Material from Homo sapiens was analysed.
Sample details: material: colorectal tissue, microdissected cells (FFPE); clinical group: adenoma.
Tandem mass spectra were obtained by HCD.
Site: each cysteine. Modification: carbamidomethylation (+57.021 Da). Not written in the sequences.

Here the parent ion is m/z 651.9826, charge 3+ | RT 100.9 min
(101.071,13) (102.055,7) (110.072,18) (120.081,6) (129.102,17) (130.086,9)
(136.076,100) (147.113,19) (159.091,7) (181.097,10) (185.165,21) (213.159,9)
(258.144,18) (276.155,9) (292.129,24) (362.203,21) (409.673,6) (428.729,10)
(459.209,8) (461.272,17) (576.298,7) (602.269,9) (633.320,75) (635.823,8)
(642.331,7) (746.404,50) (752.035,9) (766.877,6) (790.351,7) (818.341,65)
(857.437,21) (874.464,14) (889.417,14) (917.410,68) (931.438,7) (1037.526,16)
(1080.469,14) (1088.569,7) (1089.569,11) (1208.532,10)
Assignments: 147.113 is y1 +K, 362.203 is y3 +SQ, 461.272 is y4 +V, 576.298 is y5 +D, 633.320 is y6 +G, 746.404 is y7 +L, 874.464 is y8 +Q, 1037.526 is y9 +Y, 602.269 is b5, 818.341 is b7 +SE, 409.673 is b7(2+), 917.410 is b8 +V, 459.209 is b8(2+), 1080.469 is b9 +Y, 1208.532 is b10 +Q, 129.102 is y1-H2O, 130.086 is y1-NH3, 258.144 is y2-NH3, 857.437 is y8-NH3, 428.729 is y8-H2O(2+), 790.351 is a7, 889.417 is a8, 292.129 is internal-YQ, 101.071 is immonium Q, 102.055 is immonium E, 136.076 is immonium Y, 159.091 is immonium W
Assignment: WRSGDSEVYQLGDVSQK [99%]
Protein match: Single-stranded DNA-binding protein, mitochondrial (SSBP1, Q04837) | Residues: 65-81 | Organism: Homo sapiens